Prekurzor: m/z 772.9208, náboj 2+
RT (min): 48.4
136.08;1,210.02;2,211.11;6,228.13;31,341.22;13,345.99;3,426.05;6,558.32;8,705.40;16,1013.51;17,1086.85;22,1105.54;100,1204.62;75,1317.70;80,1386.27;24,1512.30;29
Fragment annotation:
y5 558.32
y6 +F 705.40
y10 1105.54
y11 +V 1204.62
y12 +I 1317.70
b2 +VQ 228.13
b3 +I 341.22
b2-NH3 211.11
Matches:
  VQIVGDDLFVTNPK | 90%
Mods: none; Theoretical neutral mass: 1543.8246 Da; Backbone bonds with an ion: 5 of 13; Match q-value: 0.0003; Source protein: Enolase (eno, A0AAI8ZJK3); Residues: 305-318; Protein's organism: Clavibacter nebraskensis

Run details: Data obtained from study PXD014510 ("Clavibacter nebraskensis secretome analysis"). This sample is of Clavibacter nebraskensis NCPPB 2581 origin. Secretomes of a highly aggressive and a weakly aggressive Clavibacter nebraskensis strain were compared after growth in host (corn) and non-host (tomato) xylem sap. The design crosses two strains with two xylem sap media, with biological replicates, analysed by bottom-up proteomics. Sample details: material: bacterial secretome; strain: DOAB232 (weakly aggressive); medium: tomato xylem sap (non-host). Peptides were produced with trypsin as the protease. Recorded on Q Exactive.